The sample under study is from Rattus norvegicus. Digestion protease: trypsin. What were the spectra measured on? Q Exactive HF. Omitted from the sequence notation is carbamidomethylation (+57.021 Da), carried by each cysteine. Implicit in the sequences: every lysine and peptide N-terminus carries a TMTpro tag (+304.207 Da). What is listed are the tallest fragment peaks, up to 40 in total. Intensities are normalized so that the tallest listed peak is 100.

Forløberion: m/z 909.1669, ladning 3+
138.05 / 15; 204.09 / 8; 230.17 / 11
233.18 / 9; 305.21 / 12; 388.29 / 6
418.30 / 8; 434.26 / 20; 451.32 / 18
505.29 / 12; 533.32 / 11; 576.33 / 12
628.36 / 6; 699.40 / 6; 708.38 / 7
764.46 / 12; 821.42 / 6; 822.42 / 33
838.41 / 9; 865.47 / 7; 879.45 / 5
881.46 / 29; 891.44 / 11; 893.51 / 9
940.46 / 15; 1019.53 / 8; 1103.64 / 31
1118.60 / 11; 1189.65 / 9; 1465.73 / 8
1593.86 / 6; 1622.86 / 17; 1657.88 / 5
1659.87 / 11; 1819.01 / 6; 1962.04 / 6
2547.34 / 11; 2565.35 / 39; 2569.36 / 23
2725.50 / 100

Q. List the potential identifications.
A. IDEYDYSKPIEGQQK (99%)

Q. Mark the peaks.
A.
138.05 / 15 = none; 204.09 / 8 = none; 230.17 / 11 = none
233.18 / 9 = none; 305.21 / 12 = cleaved tag; 388.29 / 6 = none
418.30 / 8 = b1; 434.26 / 20 = none; 451.32 / 18 = y1
505.29 / 12 = none; 533.32 / 11 = b2; 576.33 / 12 = none
628.36 / 6 = none; 699.40 / 6 = none; 708.38 / 7 = none
764.46 / 12 = y4; 821.42 / 6 = none; 822.42 / 33 = none
838.41 / 9 = none; 865.47 / 7 = none; 879.45 / 5 = none
881.46 / 29 = none; 891.44 / 11 = none; 893.51 / 9 = y5
940.46 / 15 = b5; 1019.53 / 8 = none; 1103.64 / 31 = y7
1118.60 / 11 = none; 1189.65 / 9 = none; 1465.73 / 8 = none
1593.86 / 6 = none; 1622.86 / 17 = b8; 1657.88 / 5 = none
1659.87 / 11 = none; 1819.01 / 6 = none; 1962.04 / 6 = b11
2547.34 / 11 = none; 2565.35 / 39 = none; 2569.36 / 23 = none
2725.50 / 100 = precursor

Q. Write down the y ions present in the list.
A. y1, y4, y5 and y7.

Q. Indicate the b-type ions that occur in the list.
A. b1, b2, b5, b8 and b11.

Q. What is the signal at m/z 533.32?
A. Peak m/z 533.32 -> b2: the first 2 residues (ID), charge 1+.